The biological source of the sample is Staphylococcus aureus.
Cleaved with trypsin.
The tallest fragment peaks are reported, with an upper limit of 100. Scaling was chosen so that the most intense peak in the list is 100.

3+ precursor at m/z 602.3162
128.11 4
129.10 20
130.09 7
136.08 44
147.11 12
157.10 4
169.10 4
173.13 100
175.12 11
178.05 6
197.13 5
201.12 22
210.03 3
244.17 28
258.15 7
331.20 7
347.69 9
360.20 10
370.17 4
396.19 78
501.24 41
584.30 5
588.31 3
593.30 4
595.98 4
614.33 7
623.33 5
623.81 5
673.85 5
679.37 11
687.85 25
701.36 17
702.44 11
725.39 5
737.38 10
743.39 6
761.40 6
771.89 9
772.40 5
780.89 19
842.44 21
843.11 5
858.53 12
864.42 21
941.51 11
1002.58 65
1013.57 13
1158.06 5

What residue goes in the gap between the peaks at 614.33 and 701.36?
Between the peaks lies a gap of 87.03, matching serine (S), for which the residue mass is 87.03.

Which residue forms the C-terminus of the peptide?
That is arginine (R).

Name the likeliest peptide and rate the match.
VPIPSGQYVYSLPNDR
P(correct): 90%

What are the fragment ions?
175.12 = y1 | 501.24 = y4 | 614.33 = y5 | 701.36 = y6 | 864.42 = y7 | 197.13 = b2 | 679.37 = b7 | 842.44 = b8 | 941.51 = b9 | 370.17 = internal-PSGQ | 136.08 = Imm-Y

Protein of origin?
Arginine repressor (argR, P63579), residues 54 to 69.

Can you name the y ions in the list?
y1, y4, y5, y6 and y7.